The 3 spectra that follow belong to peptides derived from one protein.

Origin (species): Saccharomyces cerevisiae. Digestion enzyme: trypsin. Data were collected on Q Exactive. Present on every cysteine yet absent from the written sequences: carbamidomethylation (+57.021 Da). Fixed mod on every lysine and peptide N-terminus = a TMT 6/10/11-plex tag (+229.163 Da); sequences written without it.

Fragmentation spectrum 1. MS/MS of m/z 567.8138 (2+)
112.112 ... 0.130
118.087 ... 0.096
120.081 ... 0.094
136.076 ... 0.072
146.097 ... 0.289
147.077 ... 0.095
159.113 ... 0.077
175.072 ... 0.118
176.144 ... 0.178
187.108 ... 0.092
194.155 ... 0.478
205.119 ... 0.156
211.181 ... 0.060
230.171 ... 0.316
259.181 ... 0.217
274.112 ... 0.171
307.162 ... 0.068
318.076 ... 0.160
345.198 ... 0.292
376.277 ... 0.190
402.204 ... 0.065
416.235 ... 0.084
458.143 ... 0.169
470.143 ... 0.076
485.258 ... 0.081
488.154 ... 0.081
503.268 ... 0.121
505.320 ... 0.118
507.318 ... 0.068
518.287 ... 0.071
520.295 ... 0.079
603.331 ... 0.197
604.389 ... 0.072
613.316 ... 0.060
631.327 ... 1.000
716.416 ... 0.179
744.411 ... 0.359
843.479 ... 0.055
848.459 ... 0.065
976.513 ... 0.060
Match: N[Deamidated]ASQIVSSV
Certainty: 0.99
Marked peaks: y1+ (118.087); y2-H2O+ (187.108); y2+ (205.119); tag ion (230.171); b1+ (345.198); b2+ (416.235); b3-H2O+ (485.258); b3+ (503.268); a4+ (603.331); b4-H2O+ (613.316); b4+ (631.327); a5+ (716.416); b5+ (744.411); b6+ (843.479)

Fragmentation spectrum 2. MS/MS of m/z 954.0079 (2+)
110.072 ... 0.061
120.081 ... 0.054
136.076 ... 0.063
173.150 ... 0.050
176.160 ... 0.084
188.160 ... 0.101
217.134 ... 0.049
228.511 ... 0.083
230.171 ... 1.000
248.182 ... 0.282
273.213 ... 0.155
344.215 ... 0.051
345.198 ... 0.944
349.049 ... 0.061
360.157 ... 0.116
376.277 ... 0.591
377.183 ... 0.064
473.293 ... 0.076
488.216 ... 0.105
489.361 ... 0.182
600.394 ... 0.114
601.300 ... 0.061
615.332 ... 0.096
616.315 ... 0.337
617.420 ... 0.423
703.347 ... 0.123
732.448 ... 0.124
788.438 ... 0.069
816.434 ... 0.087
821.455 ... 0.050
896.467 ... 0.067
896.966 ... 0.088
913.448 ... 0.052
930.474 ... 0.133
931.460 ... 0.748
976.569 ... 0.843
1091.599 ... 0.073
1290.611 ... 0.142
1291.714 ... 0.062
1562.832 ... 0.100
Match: N[Deamidated]GVDSLDPFDQIK
Certainty: 0.99
Marked peaks: imm(F) (120.081); tag ion (230.171); b1+ (345.198); int DPF (360.157); y1+ (376.277); a3+ (473.293); int PFDQ (488.216); y2+ (489.361); y3-NH3+ (600.394); int PFDQI (601.300); b4+ (616.315); y3+ (617.420); b5+ (703.347); y4+ (732.448); a6+ (788.438); b6+ (816.434); b7-H2O+ (913.448); b7+ (931.460); y6+ (976.569); y7+ (1091.599); b10+ (1290.611); y9+ (1291.714); y12+ (1562.832)

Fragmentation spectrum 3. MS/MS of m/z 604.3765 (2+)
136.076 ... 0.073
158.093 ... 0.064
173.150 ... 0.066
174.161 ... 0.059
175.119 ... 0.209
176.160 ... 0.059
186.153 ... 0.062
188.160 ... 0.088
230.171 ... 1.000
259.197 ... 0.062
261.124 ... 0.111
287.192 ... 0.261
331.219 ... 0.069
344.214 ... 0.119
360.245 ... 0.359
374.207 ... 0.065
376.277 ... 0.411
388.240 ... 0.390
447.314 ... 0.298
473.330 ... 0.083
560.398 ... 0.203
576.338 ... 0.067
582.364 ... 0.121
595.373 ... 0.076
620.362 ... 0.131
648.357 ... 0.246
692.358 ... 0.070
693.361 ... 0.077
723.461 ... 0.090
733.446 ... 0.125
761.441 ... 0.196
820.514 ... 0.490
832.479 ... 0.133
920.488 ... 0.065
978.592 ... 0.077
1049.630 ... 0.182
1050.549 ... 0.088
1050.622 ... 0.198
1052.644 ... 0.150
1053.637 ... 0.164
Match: GTPYLAK
Certainty: 0.99
Marked peaks: imm(Y) (136.076); tag ion (230.171); a1+ (259.197); int PY (261.124); b1+ (287.192); a2+ (360.245); int PYL (374.207); y1+ (376.277); b2+ (388.240); y2+ (447.314); y3+ (560.398); p-H2O++ (595.373); a4+ (620.362); b4+ (648.357); y4+ (723.461); a5+ (733.446); b5+ (761.441); y5+ (820.514); b6+ (832.479)

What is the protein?
Vacuolar protein sorting-associated protein 1 (VPS1, P21576).

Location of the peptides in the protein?
GTPYLAK (315-321), NGVDSLDPFDQIK (411-423), NASQIVSSV (696-704).

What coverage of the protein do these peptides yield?
The coverage comes to 29 of 704 residues, or 4%.